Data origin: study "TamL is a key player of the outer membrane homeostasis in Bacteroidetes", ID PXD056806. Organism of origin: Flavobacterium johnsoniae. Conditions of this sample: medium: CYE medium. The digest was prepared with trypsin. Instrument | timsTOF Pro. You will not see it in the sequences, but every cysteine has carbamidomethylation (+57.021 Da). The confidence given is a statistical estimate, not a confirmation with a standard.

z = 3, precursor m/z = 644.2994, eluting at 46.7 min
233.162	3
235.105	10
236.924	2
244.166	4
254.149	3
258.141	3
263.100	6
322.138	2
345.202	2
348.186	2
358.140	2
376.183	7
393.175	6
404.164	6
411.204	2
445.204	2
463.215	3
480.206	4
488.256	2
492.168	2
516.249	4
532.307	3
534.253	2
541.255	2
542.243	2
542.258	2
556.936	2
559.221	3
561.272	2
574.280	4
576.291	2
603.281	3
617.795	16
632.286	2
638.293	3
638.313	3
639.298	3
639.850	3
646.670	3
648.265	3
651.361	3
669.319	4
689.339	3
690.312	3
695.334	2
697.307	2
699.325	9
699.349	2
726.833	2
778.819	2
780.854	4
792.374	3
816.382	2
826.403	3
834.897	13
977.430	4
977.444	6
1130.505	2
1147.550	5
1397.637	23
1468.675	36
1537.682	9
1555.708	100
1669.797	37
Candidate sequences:
1. DFLSAYSAVNQGHCHPK: 99%
PTMs: only the fixed ones
Formula: C84H123N25O26S
Calculated mass: 1929.8792 Da
Precursor error: -1.5 ppm
Matched intensity: 67%
Bond coverage: 9 of 16
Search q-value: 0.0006
Precursor neutral mass: 1929.876 Da
Termini: one end was not made by the enzyme
Order not shown by the fragments: D1-F2, A8-V9, N10-H13, C14-H15, P16-K17
Annotated peaks: 244.166 -> y2 | 541.255 -> y4 | 977.444 -> y8 | 1147.550 -> y10 | 574.280 -> y10++ | 617.795 -> y11++ | 1397.637 -> y12 | 699.325 -> y12++ | 1468.675 -> y13 | 1555.708 -> y14 | 834.897 -> y15++ | 556.936 -> y15+++ | 263.100 -> b2 | 376.183 -> b3 | 463.215 -> b4 | 534.253 -> b5 | 697.307 -> b6 | 1130.505 -> y10-NH3 | 690.312 -> y12-H2O++ | 1537.682 -> y14-H2O | 445.204 -> b4-H2O | 516.249 -> b5-H2O | 235.105 -> a2 | 348.186 -> a3 | 638.293 -> precursor-H2O+++ | 322.138 -> internal SAY | 393.175 -> internal AYSA